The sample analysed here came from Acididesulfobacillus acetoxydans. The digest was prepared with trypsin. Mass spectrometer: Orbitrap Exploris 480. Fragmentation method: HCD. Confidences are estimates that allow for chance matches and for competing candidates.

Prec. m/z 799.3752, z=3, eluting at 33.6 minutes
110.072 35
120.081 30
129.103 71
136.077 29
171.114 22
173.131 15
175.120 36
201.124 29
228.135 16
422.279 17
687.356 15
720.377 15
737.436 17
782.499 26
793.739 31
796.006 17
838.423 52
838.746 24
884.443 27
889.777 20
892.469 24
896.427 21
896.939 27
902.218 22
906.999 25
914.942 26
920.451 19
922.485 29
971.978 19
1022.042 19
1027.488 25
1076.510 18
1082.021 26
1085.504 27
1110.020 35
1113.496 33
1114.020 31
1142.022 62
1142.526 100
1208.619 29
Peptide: LGGDDFDQRVM(+15.99)DYMVSEFKK, probability 50% / LGGDDFDQRVMDYM(+15.99)VSEFKK, probability 40%
Source protein: Chaperone protein DnaK (dnaK, A0A8S0WDN3)
Position in protein: 198-217
Observed mass: 2395.104 Da
Peaks accounted for under the best match:
m/z 1142.526: y19^2 isotope
m/z 129.103: y1-H2O
m/z 1142.022: y19^2
m/z 1110.020: y19-CH4SO^2
m/z 1113.496: y18^2
m/z 120.081: imm. F
m/z 136.077: imm. Y
m/z 1085.504: b10-H2O
m/z 1027.488: y16^2
m/z 171.114: b2
m/z 896.427: y14^2
m/z 422.279: y3
m/z 737.436: y6
m/z 228.135: b3